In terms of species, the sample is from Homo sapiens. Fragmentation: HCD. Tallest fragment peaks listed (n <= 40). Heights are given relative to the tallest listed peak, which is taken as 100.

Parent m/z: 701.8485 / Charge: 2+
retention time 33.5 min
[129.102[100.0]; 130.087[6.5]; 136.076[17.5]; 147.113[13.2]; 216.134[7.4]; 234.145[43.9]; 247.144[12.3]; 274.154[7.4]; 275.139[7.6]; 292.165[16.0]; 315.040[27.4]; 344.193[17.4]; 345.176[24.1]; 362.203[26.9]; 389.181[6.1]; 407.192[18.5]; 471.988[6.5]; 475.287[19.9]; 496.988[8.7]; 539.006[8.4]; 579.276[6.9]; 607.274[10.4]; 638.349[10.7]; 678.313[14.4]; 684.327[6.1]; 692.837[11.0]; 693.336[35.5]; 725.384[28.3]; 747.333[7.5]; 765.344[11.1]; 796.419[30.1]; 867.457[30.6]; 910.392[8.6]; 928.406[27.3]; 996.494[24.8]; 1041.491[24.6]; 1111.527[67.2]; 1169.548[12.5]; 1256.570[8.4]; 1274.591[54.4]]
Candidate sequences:
- KYDEAASYIQSK, 99%
Molecular formula: C62H95N15O22; Monoisotopic mass: 1401.6776 Da; Error: +3.4 ppm; Matched intensity: 92%; Cleavages seen: 11 of 11; Measured neutral mass: 1401.682 Da
Fragment assignments:
y1-H2O	129.102
y1-NH3	130.087
Y immonium	136.076
y1	147.113
y2-H2O	216.134
y2	234.145
b2-H2O	274.154
b2-NH3	275.139
b2	292.165
y3-H2O	344.193
y3-NH3	345.176
y3	362.203
b3-H2O	389.181
b3	407.192
y4	475.287
a5	579.276
b5	607.274
y5	638.349
b6	678.313
prec-H2O++	692.837
prec-NH3++	693.336
y6	725.384
b7-H2O	747.333
b7	765.344
y7	796.419
y8	867.457
b8-H2O	910.392
b8	928.406
y9	996.494
b9	1041.491
y10	1111.527
b10	1169.548
b11	1256.570
y11	1274.591